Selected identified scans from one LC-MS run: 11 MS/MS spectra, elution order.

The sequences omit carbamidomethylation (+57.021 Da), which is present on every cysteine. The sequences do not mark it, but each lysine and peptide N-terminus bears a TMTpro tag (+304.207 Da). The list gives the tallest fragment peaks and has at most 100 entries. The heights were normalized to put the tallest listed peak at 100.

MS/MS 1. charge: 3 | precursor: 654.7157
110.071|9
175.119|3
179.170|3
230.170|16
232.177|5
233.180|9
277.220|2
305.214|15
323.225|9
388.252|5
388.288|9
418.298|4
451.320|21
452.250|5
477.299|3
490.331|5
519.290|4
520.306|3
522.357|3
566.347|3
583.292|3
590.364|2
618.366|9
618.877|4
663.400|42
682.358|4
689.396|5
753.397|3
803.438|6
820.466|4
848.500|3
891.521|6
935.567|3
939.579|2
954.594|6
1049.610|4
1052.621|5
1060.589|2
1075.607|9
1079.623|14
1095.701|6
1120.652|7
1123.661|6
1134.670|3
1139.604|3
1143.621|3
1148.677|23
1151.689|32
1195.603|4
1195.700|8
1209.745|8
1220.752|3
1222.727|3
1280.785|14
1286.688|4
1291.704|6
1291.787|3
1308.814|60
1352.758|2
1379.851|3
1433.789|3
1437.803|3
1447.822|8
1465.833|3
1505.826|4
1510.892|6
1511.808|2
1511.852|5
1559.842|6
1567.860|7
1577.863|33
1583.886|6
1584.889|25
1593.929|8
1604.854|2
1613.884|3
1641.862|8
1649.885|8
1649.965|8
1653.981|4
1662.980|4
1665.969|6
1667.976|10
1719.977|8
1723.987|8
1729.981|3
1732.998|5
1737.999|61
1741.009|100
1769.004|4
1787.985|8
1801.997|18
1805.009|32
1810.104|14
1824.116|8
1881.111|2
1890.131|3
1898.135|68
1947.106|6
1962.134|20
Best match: M(+15.99)MVANKPDK
Certainty: strong
Matched intensity: 18%
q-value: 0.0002
Order not shown by the fragments: none
Fragment matches:
* 451.320 = y1
* 566.347 = y2
* 663.400 = y3
* 1095.701 = y4
* 1209.745 = y5
* 1280.785 = y6
* 1379.851 = y7
* 1510.892 = y8
* 452.250 = b1
* 583.292 = b2
* 682.358 = b3
* 753.397 = b4
* 1511.808 = b8
* 519.290 = b2-CH4SO
* 689.396 = b4-CH4SO
* 803.438 = b5-CH4SO
* 1447.822 = b8-CH4SO
* 1962.134 = p
* 305.214 = cleaved tag

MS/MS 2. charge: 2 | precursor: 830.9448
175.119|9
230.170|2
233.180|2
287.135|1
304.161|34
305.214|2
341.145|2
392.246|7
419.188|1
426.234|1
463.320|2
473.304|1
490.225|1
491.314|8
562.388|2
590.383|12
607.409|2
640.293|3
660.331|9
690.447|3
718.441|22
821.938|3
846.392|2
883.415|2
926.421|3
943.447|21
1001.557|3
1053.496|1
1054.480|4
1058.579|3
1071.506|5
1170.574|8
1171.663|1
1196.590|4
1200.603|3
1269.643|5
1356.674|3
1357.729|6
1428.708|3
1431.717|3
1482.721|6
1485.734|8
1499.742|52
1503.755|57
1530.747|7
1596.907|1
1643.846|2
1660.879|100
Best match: SVVQPGEGIADER
Certainty: very strong
Matched intensity: 64%
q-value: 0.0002
Protein match: Regulating synaptic membrane exocytosis protein 1 (Rims1, Q9JIR4)
Protein's organism: Rattus norvegicus
Order not shown by the fragments: G6-E7
Fragment matches:
* 175.119 = y1
* 304.161 = y2
* 419.188 = y3
* 490.225 = y4
* 660.331 = y6
* 846.392 = y8
* 943.447 = y9
* 1071.506 = y10
* 1170.574 = y11
* 1269.643 = y12
* 392.246 = b1
* 491.314 = b2
* 590.383 = b3
* 718.441 = b4
* 1001.557 = b7
* 1058.579 = b8
* 1171.663 = b9
* 1357.729 = b11
* 287.135 = y2-NH3
* 926.421 = y9-NH3
* 1053.496 = y10-H2O
* 1054.480 = y10-NH3
* 473.304 = b2-H2O
* 463.320 = a2
* 562.388 = a3
* 690.447 = a4
* 821.938 = p-H2O^2
* 1660.879 = p
* 341.145 = internal-PGEG
* 305.214 = cleaved tag

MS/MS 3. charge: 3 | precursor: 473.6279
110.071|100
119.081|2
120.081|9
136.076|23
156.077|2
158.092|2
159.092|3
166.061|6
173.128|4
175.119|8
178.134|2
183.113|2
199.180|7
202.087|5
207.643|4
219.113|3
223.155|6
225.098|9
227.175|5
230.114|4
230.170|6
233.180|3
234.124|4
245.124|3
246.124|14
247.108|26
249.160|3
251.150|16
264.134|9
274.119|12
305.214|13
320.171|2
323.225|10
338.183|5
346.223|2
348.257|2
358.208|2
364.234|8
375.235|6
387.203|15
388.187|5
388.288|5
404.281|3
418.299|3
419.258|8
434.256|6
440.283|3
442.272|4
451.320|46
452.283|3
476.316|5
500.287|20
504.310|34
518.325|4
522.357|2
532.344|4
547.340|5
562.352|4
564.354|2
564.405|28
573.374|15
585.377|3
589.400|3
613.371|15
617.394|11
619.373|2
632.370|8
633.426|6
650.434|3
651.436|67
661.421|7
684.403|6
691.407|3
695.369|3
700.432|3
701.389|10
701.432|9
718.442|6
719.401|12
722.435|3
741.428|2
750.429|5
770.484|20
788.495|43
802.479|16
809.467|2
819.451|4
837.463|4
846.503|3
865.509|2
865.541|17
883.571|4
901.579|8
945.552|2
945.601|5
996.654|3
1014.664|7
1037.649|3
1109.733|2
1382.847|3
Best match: QAITQVVISR
Certainty: strong
Matched intensity: 16%
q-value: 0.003
Protein match: Sideroflexin-1 (Sfxn1, Q63965)
Protein's organism: Rattus norvegicus
Order not shown by the fragments: Q1-A2, I8-S9
Fragment matches:
* 175.119 = y1
* 375.235 = y3
* 573.374 = y5
* 701.432 = y6
* 802.479 = y7
* 504.310 = b2
* 617.394 = b3
* 718.442 = b4
* 846.503 = b5
* 158.092 = y1-NH3
* 245.124 = y2-NH3
* 358.208 = y3-NH3
* 684.403 = y6-NH3
* 700.432 = b4-H2O
* 476.316 = a2
* 589.400 = a3
* 305.214 = cleaved tag

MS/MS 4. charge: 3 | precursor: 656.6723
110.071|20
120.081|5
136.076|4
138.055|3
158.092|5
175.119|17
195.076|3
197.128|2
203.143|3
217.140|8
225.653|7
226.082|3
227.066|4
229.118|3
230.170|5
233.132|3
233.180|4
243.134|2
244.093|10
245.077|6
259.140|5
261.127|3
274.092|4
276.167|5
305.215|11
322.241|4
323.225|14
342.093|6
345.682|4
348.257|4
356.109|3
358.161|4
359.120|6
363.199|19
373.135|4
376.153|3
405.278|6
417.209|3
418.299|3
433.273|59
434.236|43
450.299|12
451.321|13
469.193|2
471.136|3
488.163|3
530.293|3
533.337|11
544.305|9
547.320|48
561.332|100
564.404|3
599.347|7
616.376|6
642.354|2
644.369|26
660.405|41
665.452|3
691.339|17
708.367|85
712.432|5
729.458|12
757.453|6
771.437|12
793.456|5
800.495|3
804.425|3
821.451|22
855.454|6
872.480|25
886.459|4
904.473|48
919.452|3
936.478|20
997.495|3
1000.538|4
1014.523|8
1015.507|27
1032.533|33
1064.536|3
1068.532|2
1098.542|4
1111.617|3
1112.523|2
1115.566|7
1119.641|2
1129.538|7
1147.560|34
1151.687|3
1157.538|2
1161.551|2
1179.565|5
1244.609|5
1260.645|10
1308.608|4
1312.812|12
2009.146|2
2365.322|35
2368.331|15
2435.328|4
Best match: QQM(+15.99)LDQDELLASTR
Certainty: very strong
Matched intensity: 75%
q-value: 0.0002
Protein match: Kinesin heavy chain isoform 5C (Kif5c, P56536)
Protein's organism: Rattus norvegicus
Order not shown by the fragments: none
Fragment matches:
* 175.119 = y1
* 276.167 = y2
* 363.199 = y3
* 434.236 = y4
* 547.320 = y5
* 660.405 = y6
* 904.473 = y8
* 1032.533 = y9
* 1147.560 = y10
* 1260.645 = y11
* 433.273 = b1
* 561.332 = b2
* 708.367 = b3
* 821.451 = b4
* 936.478 = b5
* 1064.536 = b6
* 1179.565 = b7
* 1308.608 = b8
* 158.092 = y1-NH3
* 259.140 = y2-NH3
* 417.209 = y4-NH3
* 530.293 = y5-NH3
* 771.437 = y7-H2O
* 886.459 = y8-H2O
* 1014.523 = y9-H2O
* 1015.507 = y9-NH3
* 544.305 = b2-NH3
* 644.369 = b3-CH4SO
* 691.339 = b3-NH3
* 757.453 = b4-CH4SO
* 804.425 = b4-NH3
* 872.480 = b5-CH4SO
* 919.452 = b5-NH3
* 1000.538 = b6-CH4SO
* 1115.566 = b7-CH4SO
* 1161.551 = b7-H2O
* 1244.609 = b8-CH4SO
* 405.278 = a1
* 533.337 = a2
* 793.456 = a4
* 227.066 = internal-DE-H2O
* 229.118 = internal-LD
* 233.132 = internal-M(+15.99)L-CO
* 243.134 = internal-EL
* 244.093 = internal-DQ
* 245.077 = internal-DE
* 261.127 = internal-M(+15.99)L
* 358.161 = internal-DEL
* 359.120 = internal-DQD
* 373.135 = internal-QDE
* 376.153 = internal-M(+15.99)LD
* 488.163 = internal-DQDE
* 305.215 = cleaved tag

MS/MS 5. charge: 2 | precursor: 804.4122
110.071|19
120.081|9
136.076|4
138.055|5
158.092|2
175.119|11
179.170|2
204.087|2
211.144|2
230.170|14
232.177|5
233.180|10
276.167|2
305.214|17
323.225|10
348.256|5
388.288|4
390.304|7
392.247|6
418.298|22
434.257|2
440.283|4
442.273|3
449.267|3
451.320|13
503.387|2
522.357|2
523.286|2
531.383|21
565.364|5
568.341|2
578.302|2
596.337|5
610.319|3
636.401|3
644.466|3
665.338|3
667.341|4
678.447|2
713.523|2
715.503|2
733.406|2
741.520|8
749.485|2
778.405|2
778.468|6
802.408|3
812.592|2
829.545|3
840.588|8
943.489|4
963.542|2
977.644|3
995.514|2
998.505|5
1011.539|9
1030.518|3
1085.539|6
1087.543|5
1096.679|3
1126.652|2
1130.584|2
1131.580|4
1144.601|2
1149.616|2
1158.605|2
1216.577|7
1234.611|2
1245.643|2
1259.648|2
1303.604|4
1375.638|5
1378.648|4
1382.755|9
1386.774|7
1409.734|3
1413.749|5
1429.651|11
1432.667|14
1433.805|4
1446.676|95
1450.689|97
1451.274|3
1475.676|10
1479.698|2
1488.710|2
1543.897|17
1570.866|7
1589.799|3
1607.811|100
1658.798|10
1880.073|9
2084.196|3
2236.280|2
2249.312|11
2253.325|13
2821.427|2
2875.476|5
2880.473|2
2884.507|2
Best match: SMSGYLSGFQAR
Certainty: strong
Matched intensity: 24%
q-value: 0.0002
Order not shown by the fragments: Y5-L6, Q10-A11
Fragment matches:
* 175.119 = y1
* 578.302 = y5
* 665.338 = y6
* 998.505 = y9
* 1085.539 = y10
* 1216.577 = y11
* 392.247 = b1
* 523.286 = b2
* 610.319 = b3
* 667.341 = b4
* 943.489 = b6
* 1030.518 = b7
* 1087.543 = b8
* 1234.611 = b9
* 158.092 = y1-NH3
* 1607.811 = p
* 120.081 = Imm-F
* 136.076 = Imm-Y
* 305.214 = cleaved tag

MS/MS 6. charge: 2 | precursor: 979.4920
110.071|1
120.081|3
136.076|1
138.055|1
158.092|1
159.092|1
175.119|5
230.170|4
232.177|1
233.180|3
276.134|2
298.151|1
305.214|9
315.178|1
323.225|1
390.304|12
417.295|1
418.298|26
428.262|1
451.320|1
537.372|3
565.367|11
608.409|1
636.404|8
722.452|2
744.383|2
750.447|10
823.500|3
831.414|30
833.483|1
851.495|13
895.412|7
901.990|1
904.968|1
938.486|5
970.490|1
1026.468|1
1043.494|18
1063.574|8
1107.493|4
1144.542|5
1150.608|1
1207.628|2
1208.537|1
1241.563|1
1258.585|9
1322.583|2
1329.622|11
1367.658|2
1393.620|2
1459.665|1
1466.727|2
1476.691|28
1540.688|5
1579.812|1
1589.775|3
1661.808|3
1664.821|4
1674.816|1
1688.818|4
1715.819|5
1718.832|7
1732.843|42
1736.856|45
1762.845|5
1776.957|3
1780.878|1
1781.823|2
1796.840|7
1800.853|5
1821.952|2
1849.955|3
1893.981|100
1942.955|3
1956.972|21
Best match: IFANTPDSGCVLGM(+15.99)R
Certainty: very strong
Matched intensity: 46%
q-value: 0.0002
Protein match: ATP-dependent 6-phosphofructokinase, muscle type (Pfkm, P47858)
Protein's organism: Rattus norvegicus
Order not shown by the fragments: P6-D7, G13-M14
Fragment matches:
* 175.119 = y1
* 895.412 = y8
* 1107.493 = y10
* 1208.537 = y11
* 1322.583 = y12
* 1393.620 = y13
* 1540.688 = y14
* 418.298 = b1
* 565.367 = b2
* 636.404 = b3
* 750.447 = b4
* 851.495 = b5
* 1063.574 = b7
* 1150.608 = b8
* 1207.628 = b9
* 1367.658 = b10
* 1466.727 = b11
* 1579.812 = b12
* 158.092 = y1-NH3
* 315.178 = y3-CH4SO
* 428.262 = y4-CH4SO
* 744.383 = y7-CH4SO
* 831.414 = y8-CH4SO
* 1043.494 = y10-CH4SO
* 1144.542 = y11-CH4SO
* 1258.585 = y12-CH4SO
* 1329.622 = y13-CH4SO
* 1476.691 = y14-CH4SO
* 833.483 = b5-H2O
* 390.304 = a1
* 537.372 = a2
* 608.409 = a3
* 722.452 = a4
* 823.500 = a5
* 970.490 = p-H2O^2
* 120.081 = Imm-F
* 305.214 = cleaved tag

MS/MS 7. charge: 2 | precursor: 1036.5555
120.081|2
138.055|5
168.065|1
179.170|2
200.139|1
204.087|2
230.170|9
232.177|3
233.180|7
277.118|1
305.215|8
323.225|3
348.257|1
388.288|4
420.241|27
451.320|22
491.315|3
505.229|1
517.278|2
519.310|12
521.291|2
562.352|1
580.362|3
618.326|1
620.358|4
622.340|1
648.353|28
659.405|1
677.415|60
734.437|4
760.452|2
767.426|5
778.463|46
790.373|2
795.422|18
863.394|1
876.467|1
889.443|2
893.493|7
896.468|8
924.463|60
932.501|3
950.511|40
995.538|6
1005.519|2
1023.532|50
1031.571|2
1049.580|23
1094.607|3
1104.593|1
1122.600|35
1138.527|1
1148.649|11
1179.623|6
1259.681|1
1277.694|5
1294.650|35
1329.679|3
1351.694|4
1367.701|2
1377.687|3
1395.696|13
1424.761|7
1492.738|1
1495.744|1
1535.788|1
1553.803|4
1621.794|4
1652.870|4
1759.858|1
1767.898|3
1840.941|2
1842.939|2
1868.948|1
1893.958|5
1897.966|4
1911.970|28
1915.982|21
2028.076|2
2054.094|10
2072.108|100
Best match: DVEFEVVGDTPEK
Certainty: very strong
Matched intensity: 83%
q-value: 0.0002
Protein match: SUMO-activating enzyme subunit 2 (Uba2, B1WC32)
Protein's organism: Rattus norvegicus
Order not shown by the fragments: none
Fragment matches:
* 451.320 = y1
* 580.362 = y2
* 677.415 = y3
* 778.463 = y4
* 893.493 = y5
* 950.511 = y6
* 1049.580 = y7
* 1148.649 = y8
* 1277.694 = y9
* 1424.761 = y10
* 1553.803 = y11
* 1652.870 = y12
* 420.241 = b1
* 519.310 = b2
* 648.353 = b3
* 795.422 = b4
* 924.463 = b5
* 1023.532 = b6
* 1122.600 = b7
* 1179.623 = b8
* 1294.650 = b9
* 1395.696 = b10
* 1492.738 = b11
* 1621.794 = b12
* 562.352 = y2-H2O
* 659.405 = y3-H2O
* 760.452 = y4-H2O
* 876.467 = y5-NH3
* 932.501 = y6-H2O
* 1031.571 = y7-H2O
* 1259.681 = y9-H2O
* 1535.788 = y11-H2O
* 1005.519 = b6-H2O
* 1104.593 = b7-H2O
* 1377.687 = b10-H2O
* 491.315 = a2
* 620.358 = a3
* 767.426 = a4
* 896.468 = a5
* 995.538 = a6
* 1094.607 = a7
* 1367.701 = a10
* 2072.108 = p
* 277.118 = internal-EF
* 505.229 = internal-VEFE
* 120.081 = Imm-F
* 305.215 = cleaved tag

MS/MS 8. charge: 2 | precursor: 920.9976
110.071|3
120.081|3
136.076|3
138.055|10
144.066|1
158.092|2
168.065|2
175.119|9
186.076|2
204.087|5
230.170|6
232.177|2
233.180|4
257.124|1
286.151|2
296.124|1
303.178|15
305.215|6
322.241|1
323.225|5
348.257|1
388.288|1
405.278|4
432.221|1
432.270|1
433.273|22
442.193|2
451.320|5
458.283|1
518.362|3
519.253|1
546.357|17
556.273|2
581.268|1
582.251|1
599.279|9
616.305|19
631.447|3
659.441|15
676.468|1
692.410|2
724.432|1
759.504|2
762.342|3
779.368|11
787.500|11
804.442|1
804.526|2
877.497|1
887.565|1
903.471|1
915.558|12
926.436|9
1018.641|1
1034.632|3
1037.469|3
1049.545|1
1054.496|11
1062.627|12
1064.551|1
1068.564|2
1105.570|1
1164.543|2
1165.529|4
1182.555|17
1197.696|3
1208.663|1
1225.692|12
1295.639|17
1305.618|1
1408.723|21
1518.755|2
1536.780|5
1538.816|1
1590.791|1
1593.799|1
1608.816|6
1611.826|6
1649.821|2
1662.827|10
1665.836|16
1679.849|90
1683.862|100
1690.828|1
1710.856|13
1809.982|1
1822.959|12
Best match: QLLQQFYPSEQR
Certainty: very strong
Matched intensity: 46%
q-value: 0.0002
Protein match: Acyl-CoA synthetase family member 3 (Acsf3, D3ZUX7)
Protein's organism: Rattus norvegicus
Order not shown by the fragments: none
Fragment matches:
* 175.119 = y1
* 303.178 = y2
* 432.221 = y3
* 519.253 = y4
* 616.305 = y5
* 779.368 = y6
* 926.436 = y7
* 1054.496 = y8
* 1182.555 = y9
* 1295.639 = y10
* 1408.723 = y11
* 433.273 = b1
* 546.357 = b2
* 659.441 = b3
* 787.500 = b4
* 915.558 = b5
* 1062.627 = b6
* 1225.692 = b7
* 1538.816 = b10
* 158.092 = y1-NH3
* 286.151 = y2-NH3
* 599.279 = y5-NH3
* 762.342 = y6-NH3
* 1037.469 = y8-NH3
* 1164.543 = y9-H2O
* 1165.529 = y9-NH3
* 1208.663 = b7-NH3
* 405.278 = a1
* 518.362 = a2
* 631.447 = a3
* 759.504 = a4
* 887.565 = a5
* 1034.632 = a6
* 1197.696 = a7
* 257.124 = internal-QQ
* 442.193 = internal-PSEQ
* 120.081 = Imm-F
* 136.076 = Imm-Y
* 305.215 = cleaved tag

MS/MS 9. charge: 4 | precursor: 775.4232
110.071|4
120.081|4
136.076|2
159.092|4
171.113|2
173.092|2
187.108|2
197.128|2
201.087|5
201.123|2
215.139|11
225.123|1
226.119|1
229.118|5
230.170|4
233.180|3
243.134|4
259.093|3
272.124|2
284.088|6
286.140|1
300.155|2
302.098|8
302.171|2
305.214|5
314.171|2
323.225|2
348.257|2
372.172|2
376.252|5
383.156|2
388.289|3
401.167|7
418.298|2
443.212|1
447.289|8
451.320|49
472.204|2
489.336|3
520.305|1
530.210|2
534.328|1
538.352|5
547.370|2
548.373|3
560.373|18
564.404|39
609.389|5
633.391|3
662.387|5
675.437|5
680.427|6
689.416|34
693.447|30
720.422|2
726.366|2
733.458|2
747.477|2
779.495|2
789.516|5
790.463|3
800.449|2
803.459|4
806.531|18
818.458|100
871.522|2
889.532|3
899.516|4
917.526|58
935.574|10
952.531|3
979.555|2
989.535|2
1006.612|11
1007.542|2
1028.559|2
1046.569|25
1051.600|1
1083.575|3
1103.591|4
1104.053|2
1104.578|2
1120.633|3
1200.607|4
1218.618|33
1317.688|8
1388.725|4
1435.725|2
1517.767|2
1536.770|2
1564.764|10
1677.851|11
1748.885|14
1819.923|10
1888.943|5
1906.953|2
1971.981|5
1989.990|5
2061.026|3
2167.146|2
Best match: YEELIVCSHEIAASTAQLVAASK
Certainty: very strong
Matched intensity: 20%
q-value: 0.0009
Protein match: Huntingtin-interacting protein 1-related protein (Hip1r, Q99PW9)
Protein's organism: Rattus norvegicus
Order not shown by the fragments: Y1-E3, C7-H9, T15-Q17
Fragment matches:
* 451.320 = y1
* 538.352 = y2
* 609.389 = y3
* 680.427 = y4
* 779.495 = y5
* 726.366 = b3
* 952.531 = b5
* 1051.600 = b6
* 1435.725 = b9
* 1564.764 = b10
* 1677.851 = b11
* 1748.885 = b12
* 1819.923 = b13
* 1906.953 = b14
* 1104.053 = b17^2
* 1888.943 = b14-H2O
* 1989.990 = b15-H2O
* 2061.026 = b16-H2O
* 1536.770 = a10
* 110.071 = Imm-H
* 136.076 = Imm-Y
* 305.214 = cleaved tag
Probable second peptide in the scan: AALEEVEGDVAELELK (3+), giving b2 447.289, b3 560.373, y2 564.404, b4 689.416, y3 693.447, y4 806.531, b5 818.458, b6 917.526, y5 935.574, y6 1006.612, b7 1046.569, b8 1103.591, b9 1218.618, b10 1317.688, b11 1388.725, b12 1517.767

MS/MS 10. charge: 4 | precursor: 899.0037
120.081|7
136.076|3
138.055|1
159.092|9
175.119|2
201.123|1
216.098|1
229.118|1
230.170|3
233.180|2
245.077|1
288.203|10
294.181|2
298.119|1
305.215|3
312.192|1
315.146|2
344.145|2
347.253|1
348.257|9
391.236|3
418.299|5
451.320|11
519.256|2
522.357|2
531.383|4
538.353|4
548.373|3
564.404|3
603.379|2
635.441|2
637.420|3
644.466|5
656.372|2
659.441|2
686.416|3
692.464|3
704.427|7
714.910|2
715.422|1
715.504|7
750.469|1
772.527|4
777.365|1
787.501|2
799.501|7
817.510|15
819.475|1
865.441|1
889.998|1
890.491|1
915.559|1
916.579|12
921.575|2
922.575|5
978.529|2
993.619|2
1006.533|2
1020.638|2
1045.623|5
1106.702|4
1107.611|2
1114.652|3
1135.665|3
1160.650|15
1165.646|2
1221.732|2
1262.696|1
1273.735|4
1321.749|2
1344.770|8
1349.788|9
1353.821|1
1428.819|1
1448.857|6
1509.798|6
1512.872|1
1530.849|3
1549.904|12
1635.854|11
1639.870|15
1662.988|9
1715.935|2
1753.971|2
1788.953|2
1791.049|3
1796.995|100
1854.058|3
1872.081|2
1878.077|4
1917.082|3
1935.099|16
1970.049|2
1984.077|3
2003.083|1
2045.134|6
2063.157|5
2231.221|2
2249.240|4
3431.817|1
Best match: LGQTLVEDIAWQGSQLTVQDLAAFRPK
Certainty: very strong
Matched intensity: 66%
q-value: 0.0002
Protein match: Glutathione hydrolase 5 proenzyme (Ggt5, Q9QWE9)
Protein's organism: Rattus norvegicus
Order not shown by the fragments: G2-Q3, A23-R25
Fragment matches:
* 451.320 = y1
* 548.373 = y2
* 922.575 = y5
* 993.619 = y6
* 1106.702 = y7
* 1221.732 = y8
* 1349.788 = y9
* 1448.857 = y10
* 1549.904 = y11
* 1662.988 = y12
* 1791.049 = y13
* 1878.077 = y14
* 1935.099 = y15
* 2063.157 = y16
* 2249.240 = y17
* 418.299 = b1
* 603.379 = b3
* 704.427 = b4
* 817.510 = b5
* 916.579 = b6
* 1045.623 = b7
* 1160.650 = b8
* 1273.735 = b9
* 1344.770 = b10
* 1530.849 = b11
* 1715.935 = b13
* 1917.082 = y15-H2O
* 2045.134 = y16-H2O
* 2231.221 = y17-H2O
* 686.416 = b4-H2O
* 799.501 = b5-H2O
* 1796.995 = p^2
* 201.123 = internal-TV
* 216.098 = internal-SQ
* 229.118 = internal-VE
* 245.077 = internal-ED
* 315.146 = internal-WQ
* 344.145 = internal-VED
* 120.081 = Imm-F
* 159.092 = Imm-W
* 305.215 = cleaved tag

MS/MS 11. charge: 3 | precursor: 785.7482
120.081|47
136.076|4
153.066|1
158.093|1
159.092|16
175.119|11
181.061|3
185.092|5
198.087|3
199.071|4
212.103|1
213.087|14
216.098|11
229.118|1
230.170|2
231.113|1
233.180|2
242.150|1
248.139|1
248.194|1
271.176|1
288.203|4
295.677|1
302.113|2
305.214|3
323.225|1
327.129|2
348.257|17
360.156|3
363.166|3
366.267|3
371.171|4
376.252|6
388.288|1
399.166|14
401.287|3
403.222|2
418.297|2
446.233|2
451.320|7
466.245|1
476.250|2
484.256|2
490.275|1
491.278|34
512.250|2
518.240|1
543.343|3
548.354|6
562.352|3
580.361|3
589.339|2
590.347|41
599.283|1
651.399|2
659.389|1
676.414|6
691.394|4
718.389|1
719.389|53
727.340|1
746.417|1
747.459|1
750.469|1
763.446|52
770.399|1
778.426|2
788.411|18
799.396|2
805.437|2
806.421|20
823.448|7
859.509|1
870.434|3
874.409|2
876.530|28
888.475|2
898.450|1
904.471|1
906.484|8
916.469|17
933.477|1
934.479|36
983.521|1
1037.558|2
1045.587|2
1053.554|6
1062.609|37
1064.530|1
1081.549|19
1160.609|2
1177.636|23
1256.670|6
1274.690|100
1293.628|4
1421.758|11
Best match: ADVESQFPDWISQFLLR
Certainty: very strong
Matched intensity: 88%
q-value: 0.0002
Protein match: Similar to SUN2 (Predicted), isoform CRA_a (Sun2, A6HST7)
Protein's organism: Rattus norvegicus
Order not shown by the fragments: none
Fragment matches:
* 175.119 = y1
* 288.203 = y2
* 401.287 = y3
* 548.354 = y4
* 676.414 = y5
* 763.446 = y6
* 876.530 = y7
* 1062.609 = y8
* 1177.636 = y9
* 1274.690 = y10
* 1421.758 = y11
* 376.252 = b1
* 491.278 = b2
* 590.347 = b3
* 719.389 = b4
* 806.421 = b5
* 934.479 = b6
* 1081.549 = b7
* 1293.628 = b9
* 158.093 = y1-NH3
* 271.176 = y2-NH3
* 659.389 = y5-NH3
* 746.417 = y6-NH3
* 859.509 = y7-NH3
* 1045.587 = y8-NH3
* 1256.670 = y10-H2O
* 788.411 = b5-H2O
* 916.469 = b6-H2O
* 1064.530 = b7-NH3
* 348.257 = a1
* 562.352 = a3
* 691.394 = a4
* 778.426 = a5
* 906.484 = a6
* 1053.554 = a7
* 185.092 = internal-PD-CO
* 198.087 = internal-SQ-H2O
* 213.087 = internal-PD
* 216.098 = internal-SQ
* 229.118 = internal-VE
* 302.113 = internal-DW
* 360.156 = internal-FPD
* 363.166 = internal-SQF
* 399.166 = internal-PDW
* 476.250 = internal-ISQF
* 512.250 = internal-PDWI
* 599.283 = internal-PDWIS
* 727.340 = internal-PDWISQ
* 120.081 = Imm-F
* 159.092 = Imm-W
* 305.214 = cleaved tag

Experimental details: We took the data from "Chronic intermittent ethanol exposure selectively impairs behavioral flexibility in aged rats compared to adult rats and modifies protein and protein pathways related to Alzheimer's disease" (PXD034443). Organism of origin: Rattus norvegicus. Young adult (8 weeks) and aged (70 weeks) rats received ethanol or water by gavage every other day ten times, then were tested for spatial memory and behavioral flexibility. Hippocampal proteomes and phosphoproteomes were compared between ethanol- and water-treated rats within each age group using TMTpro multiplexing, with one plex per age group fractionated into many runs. Conditions of this sample: material: hippocampus; time: aged (70 weeks old at start); tmt mix: ethanol gavage and water gavage rats; fraction: 12. Cleaved with trypsin. Tandem mass spectra were obtained on Q Exactive HF.